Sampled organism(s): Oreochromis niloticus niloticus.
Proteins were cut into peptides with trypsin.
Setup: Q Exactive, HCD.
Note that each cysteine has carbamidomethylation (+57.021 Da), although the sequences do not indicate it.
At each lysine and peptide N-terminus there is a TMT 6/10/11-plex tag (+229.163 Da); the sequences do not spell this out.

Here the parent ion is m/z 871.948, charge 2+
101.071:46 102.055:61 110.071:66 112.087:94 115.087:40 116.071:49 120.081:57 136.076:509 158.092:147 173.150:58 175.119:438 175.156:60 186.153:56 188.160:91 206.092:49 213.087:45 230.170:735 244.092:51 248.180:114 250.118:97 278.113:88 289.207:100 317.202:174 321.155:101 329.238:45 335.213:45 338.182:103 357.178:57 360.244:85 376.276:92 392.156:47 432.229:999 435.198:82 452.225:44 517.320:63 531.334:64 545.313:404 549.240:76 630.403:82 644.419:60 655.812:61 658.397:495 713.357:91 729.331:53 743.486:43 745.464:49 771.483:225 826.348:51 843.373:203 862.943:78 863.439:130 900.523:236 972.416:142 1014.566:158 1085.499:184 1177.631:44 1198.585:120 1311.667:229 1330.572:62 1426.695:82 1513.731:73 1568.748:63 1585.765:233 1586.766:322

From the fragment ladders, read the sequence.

Precursor neutral mass is 1741.881 Da (m/z 871.948, charge state 2+).

y ladder, read from the C-terminal end, beginning with water plus a proton (19.018):
y1 175.119: +156.101 = R
y2 338.182: +163.063 = Y
y3 452.225: +114.043 = N
y5 729.331: +277.106 = a gap consistent with N + Y
y6 843.373: +114.042 = N
y7 972.416: +129.043 = E
y8 1085.499: +113.083 = L/I
y9 1198.585: +113.086 = L/I
y10 1311.667: +113.082 = L/I
y11 1426.695: +115.028 = D
Subtracting the last y ion from MH+: 316.19 = S with the terminal +229.16

b ladder, read from the N-terminal end, beginning with a proton (1.007):
b1 317.202: +316.195 = S with the terminal +229.16
b2 432.229: +115.027 = D
b3 545.313: +113.084 = L/I
b4 658.397: +113.084 = L/I
b5 771.483: +113.086 = L/I
b6 900.523: +129.040 = E
b7 1014.566: +114.043 = N
b8 1177.631: +163.065 = Y

From b 1177.631, y 452.225 and the neutral mass: 114.04 = N

This spectrum was matched to SDLLLENYNNYR, which has a computed mass of 1741.884 Da. Telling L from I takes more than these masses.

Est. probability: 99%
Annotation: b2 at 432.229, whole tag at 230.170, imm. Y at 136.076, b4 at 658.397, y1 at 175.119, b3 at 545.313, b6 at 900.523, y10 at 1311.667, b5 at 771.483, y6 at 843.373, y8 at 1085.499, b1 at 317.202, b7 at 1014.566, y1-NH3 at 158.092, y7 at 972.416, precursor-NH3++ at 863.439, y9 at 1198.585, y2 at 338.182, y2-NH3 at 321.155, a1 at 289.207, internal NY-CO at 250.118, imm. R-NH3 at 112.087, internal NY at 278.113, y11 at 1426.695, y3-NH3 at 435.198, a4 at 630.403, precursor-H2O++ at 862.943, y4-NH3 at 549.240, a3 at 517.320, imm. E at 102.055, internal LEN at 357.178, y5 at 729.331, internal EN at 244.092, y6-NH3 at 826.348, internal NYN at 392.156, y3 at 452.225, b8 at 1177.631, a5 at 743.486